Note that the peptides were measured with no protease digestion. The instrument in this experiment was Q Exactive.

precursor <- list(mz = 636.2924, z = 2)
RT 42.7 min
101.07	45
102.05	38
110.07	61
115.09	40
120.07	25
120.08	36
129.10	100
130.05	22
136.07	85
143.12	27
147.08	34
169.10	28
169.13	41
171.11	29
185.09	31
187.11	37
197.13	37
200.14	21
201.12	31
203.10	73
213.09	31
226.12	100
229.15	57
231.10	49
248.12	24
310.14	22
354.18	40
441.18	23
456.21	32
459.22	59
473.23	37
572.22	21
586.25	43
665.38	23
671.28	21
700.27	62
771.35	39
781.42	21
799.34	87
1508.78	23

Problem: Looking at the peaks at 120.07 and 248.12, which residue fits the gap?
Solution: The observed gap, 128.05, agrees with the residue mass of glutamine (Q), 128.06.

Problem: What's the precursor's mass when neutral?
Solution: 1270.570 Da, calculated as (m/z − 1.00728) × 2.

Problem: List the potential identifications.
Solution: VPPDMMQPQQT, probability 0.99

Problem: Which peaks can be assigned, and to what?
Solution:
799.34: b7
700.27: int(PPDMMQ)
231.10: y2-NH3
101.07: immonium Q
169.13: a2
354.18: int(QPQ)
771.35: a7
102.05: y1-H2O
197.13: b2
473.23: y4
456.21: y4-NH3
120.07: y1
248.12: y2
441.18: int(PPDM)
310.14: int(PPD)
671.28: b6
572.22: int(PPDMM)

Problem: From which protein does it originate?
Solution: Protein YIPF5 (Yipf5, Q9EQQ2), residues 51 to 61.

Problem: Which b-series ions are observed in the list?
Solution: b2, b6 and b7.

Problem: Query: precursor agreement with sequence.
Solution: Error in ppm: +1.3 (calculated m/z 636.2916).

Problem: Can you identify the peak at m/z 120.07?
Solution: The peak at m/z 120.07 is assigned to y1, which represents the last residue (T), charge 1+.